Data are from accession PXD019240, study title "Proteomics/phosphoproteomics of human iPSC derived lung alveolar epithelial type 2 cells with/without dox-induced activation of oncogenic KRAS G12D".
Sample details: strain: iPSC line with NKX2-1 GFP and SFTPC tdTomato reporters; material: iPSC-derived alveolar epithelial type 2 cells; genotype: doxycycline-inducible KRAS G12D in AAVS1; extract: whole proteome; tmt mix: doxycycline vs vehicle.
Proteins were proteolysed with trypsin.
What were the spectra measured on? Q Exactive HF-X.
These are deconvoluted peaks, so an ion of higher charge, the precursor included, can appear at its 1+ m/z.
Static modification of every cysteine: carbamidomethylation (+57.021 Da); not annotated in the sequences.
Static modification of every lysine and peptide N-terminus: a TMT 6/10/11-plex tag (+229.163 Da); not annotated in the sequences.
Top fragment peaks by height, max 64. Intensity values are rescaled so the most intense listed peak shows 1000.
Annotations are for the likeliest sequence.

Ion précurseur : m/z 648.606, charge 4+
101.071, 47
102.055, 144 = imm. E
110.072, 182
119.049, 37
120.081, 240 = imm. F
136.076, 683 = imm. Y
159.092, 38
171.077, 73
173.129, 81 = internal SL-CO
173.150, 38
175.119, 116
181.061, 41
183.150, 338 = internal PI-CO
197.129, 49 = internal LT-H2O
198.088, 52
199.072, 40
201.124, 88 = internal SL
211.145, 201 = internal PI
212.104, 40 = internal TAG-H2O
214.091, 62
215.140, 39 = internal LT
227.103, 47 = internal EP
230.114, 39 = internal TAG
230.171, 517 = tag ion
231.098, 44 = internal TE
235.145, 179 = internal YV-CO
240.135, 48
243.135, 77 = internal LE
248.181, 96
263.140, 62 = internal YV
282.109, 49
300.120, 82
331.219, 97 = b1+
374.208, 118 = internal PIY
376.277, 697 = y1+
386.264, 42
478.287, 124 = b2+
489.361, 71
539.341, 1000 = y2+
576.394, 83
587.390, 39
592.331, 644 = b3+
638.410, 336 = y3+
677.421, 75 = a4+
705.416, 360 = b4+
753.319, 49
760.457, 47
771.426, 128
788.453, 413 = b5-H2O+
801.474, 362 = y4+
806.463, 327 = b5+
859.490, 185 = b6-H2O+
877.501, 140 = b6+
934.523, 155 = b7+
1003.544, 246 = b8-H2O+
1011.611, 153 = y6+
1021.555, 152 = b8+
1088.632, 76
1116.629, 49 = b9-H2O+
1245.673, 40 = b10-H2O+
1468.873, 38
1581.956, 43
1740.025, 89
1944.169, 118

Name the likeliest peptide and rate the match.
TFNLTAGSLESTEPIYVYK
Est. probability: 99%

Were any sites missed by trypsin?
Missed cleavages: none.

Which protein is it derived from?
Pyridoxal-dependent decarboxylase domain-containing protein 1 (PDXDC1, Q6P996), residues 662 to 680.